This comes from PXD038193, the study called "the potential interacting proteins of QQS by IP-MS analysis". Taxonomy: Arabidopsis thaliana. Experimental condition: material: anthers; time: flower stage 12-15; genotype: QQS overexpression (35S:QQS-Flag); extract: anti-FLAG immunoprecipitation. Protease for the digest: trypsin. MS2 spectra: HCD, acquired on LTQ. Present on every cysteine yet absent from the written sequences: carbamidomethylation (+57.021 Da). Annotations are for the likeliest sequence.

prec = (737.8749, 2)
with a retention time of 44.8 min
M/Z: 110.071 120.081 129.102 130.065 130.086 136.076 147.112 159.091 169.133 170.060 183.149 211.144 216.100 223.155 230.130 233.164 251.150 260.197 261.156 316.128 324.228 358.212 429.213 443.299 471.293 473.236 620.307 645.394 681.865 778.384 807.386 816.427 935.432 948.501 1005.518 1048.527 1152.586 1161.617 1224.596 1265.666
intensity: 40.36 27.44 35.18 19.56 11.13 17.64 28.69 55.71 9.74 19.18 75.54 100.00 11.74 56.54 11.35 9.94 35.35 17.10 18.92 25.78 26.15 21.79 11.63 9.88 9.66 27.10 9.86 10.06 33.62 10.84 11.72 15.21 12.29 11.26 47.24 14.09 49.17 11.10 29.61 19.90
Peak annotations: y8 at 778.384 | y12 at 1224.596 | b2 at 251.150 | y10-NH3^2 at 473.236 | a2 at 223.155 | Imm-H at 110.071 | Imm-F at 120.081
Likeliest peptide: HIDFALTSPFGGGR
P(correct): 0.35
Next best: n/a
Measured neutral mass: 1473.735 Da